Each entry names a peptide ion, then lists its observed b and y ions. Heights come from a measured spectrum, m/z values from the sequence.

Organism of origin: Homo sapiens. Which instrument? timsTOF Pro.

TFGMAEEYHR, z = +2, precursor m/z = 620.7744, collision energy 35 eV
249.123 906 b2
306.145 948 b3
312.178 923 y2
475.241 423 y3
604.284 677 y4
637.265 635 b6
733.326 770 y5
804.363 999 y6
935.404 347 y7
992.425 779 y8
1139.494 635 y9

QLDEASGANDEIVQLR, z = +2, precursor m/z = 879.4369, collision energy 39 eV
416.262 999 y3
515.330 527 y4
557.257 711 b5
628.414 671 y5
644.289 527 b6
757.457 456 y6
772.347 408 b8
872.484 392 y7
886.390 471 b9
986.527 655 y8
1057.564 376 y9
1114.585 488 y10
1201.617 328 y11

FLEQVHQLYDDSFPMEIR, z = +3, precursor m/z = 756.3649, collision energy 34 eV
261.160 127 b2
288.203 82 y2
323.173 185 y5 2+
390.202 137 b3
396.707 130 y6 2+
417.246 97 y3
441.727 208 b7 2+
498.269 81 b8 2+
518.261 86 b4
548.286 105 y4
579.801 106 b9 2+
617.329 40 b5
636.782 123 y10 2+
637.314 90 b10 2+
645.339 999 y5
693.324 110 y11 2+
694.828 130 b11 2+
738.344 168 b12 2+
754.388 153 b6
757.353 118 y12 2+
792.407 205 y6
825.883 146 y13 2+
860.404 135 b14 2+
875.417 98 y14 2+
879.439 160 y7
882.447 46 b7
939.446 81 y15 2+
994.466 118 y8
995.531 130 b8
1003.967 273 y16 2+
1060.510 64 y17 2+
1109.493 93 y9
1158.594 64 b9
1272.557 63 y10
1385.641 12 y11
1388.648 49 b11
1475.680 76 b12
1513.699 70 y12
1622.749 67 b13

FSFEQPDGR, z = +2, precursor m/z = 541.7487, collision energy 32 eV
444.220 999 y4
572.279 723 y5
701.321 701 y6
736.330 935 b6
848.390 244 y7
935.422 755 y8

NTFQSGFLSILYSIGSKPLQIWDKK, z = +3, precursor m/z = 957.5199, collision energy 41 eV
363.166 422 b3
491.225 520 b4
576.314 674 y4
578.257 650 b5
650.375 650 y11 2+
782.347 374 b7
831.964 487 y14 2+
988.564 804 y17 2+
1027.594 382 y8
1045.106 999 y18 2+
1147.151 577 y20 2+
1190.667 894 y21 2+
1328.231 439 y23 2+

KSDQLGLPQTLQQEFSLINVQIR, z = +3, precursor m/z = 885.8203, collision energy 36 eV
416.262 823 y3
515.330 568 y4
572.304 548 b5
591.330 98 b11 2+
629.325 460 b6
629.373 392 y5
655.359 920 b12 2+
673.875 656 y11 2+
719.388 685 b13 2+
737.904 881 y12 2+
742.409 852 b7
742.457 529 y6
783.910 842 b14 2+
855.541 715 y7
942.573 392 y8
957.502 813 b17 2+
957.526 490 y16 2+
967.521 588 b9
1014.044 999 b18 2+
1042.579 793 y18 2+
1068.568 284 b10
1071.066 88 b19 2+
1089.641 362 y9
1218.684 823 y10
1309.711 529 b12
1346.743 333 y11

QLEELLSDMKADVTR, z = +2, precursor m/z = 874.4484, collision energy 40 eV
490.262 578 y4
500.235 715 b4
561.299 646 y5
613.319 588 b5
689.394 999 y6
726.403 764 b6
820.435 421 y7
935.461 509 y8
1022.494 588 y9
1135.578 783 y10
1373.662 176 b12

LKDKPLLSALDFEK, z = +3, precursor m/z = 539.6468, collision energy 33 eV
538.251 999 y4
695.445 253 b6
722.372 723 y6
809.404 781 y7
966.598 620 b9
1132.625 632 y10
1194.709 873 b11

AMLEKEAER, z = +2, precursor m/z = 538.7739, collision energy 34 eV
316.169 999 b3
375.199 791 y3
773.386 573 b7
874.463 530 y7
1005.503 391 y8

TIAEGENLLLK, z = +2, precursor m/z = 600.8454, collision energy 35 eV
260.197 999 y2
286.176 642 b3
373.281 224 y3
415.219 571 b4
472.240 622 b5
486.365 907 y4
786.472 265 y7
915.515 826 y8
941.494 479 b9
986.552 948 y9